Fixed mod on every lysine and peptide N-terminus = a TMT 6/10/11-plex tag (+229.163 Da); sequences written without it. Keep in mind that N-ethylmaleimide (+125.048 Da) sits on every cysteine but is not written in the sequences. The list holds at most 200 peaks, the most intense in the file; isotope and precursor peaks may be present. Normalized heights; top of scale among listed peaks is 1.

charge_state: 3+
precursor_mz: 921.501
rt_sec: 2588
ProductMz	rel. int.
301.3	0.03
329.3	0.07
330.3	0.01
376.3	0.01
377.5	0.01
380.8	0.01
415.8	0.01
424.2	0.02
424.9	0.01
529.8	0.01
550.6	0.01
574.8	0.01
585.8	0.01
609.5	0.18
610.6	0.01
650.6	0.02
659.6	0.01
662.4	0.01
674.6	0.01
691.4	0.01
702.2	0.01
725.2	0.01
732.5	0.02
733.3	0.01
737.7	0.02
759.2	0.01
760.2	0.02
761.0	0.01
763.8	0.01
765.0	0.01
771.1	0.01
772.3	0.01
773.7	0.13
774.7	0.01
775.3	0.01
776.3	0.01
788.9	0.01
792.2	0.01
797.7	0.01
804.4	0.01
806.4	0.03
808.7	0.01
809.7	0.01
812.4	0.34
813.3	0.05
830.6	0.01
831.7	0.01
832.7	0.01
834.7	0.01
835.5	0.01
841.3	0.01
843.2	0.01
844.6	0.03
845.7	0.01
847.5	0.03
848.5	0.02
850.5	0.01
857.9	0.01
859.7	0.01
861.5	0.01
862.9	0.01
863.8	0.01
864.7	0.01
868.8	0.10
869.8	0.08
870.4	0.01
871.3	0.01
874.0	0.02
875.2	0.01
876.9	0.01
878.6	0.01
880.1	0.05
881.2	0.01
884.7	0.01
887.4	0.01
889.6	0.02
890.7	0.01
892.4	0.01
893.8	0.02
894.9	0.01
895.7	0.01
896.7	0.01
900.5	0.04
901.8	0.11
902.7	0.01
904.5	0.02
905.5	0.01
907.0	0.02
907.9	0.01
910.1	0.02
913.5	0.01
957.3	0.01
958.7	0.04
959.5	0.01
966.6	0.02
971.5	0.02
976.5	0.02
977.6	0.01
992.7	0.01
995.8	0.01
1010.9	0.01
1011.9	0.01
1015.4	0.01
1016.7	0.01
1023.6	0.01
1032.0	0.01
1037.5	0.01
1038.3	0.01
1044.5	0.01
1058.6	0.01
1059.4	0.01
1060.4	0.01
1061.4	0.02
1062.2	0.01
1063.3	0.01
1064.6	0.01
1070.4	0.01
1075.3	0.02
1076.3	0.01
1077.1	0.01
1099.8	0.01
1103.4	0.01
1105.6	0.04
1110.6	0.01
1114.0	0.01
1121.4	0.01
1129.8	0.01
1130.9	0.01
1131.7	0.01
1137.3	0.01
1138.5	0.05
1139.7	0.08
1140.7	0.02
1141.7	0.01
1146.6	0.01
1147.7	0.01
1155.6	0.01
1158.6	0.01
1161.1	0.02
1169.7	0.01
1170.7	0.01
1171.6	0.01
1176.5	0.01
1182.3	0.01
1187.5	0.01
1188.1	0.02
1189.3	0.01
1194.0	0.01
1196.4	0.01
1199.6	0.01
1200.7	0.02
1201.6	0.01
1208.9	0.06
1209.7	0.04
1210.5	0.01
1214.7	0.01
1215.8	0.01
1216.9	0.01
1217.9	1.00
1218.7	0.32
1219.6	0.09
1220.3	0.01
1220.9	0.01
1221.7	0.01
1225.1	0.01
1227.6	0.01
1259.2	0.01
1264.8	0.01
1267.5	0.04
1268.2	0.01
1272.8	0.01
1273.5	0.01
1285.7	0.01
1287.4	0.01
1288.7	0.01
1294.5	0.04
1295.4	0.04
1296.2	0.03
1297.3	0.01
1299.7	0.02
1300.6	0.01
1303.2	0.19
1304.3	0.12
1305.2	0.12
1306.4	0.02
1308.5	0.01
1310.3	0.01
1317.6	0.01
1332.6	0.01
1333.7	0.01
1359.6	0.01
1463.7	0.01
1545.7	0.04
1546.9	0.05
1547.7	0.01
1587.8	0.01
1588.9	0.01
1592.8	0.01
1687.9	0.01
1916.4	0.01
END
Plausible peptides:
  VPQSTKAEMDAAVESCKR | 0.99
PTMs: only the fixed ones
Calculated mass: 2761.4711 Da
Explained intensity: 38%
Bond coverage: 5 of 17
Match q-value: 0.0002
Protein match: Methylmalonate-semialdehyde/malonate-semialdehyde dehydrogenase [acylating], mitochondrial (Aldh6a1, Q9EQ20)
Protein positions: 71-88
Protein's organism: Mus musculus
Order not shown by the fragments: P2-E8, M9-D10, V13-E14, S15-R18
Matched peaks: {"847.5": "y4", "609.5": "y8^2", "732.5": "y10^2", "812.4": "y17^3", "329.3": "b1", "1545.7": "b10", "773.7": "b10^2", "844.6": "b12^2", "1200.7": "y8-17", "1208.9": "y17-18^2", "301.3": "a1", "1217.9": "y17^2 or y8", "848.5": "y4 isotope", "1201.6": "y8-17 isotope"}

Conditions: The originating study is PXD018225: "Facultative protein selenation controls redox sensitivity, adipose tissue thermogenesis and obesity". The sample under study is from Mus musculus. Protease: trypsin. Instrument: LTQ Orbitrap Velos, CID. Fragments were measured at unit resolution, so match them within 0.5 m/z.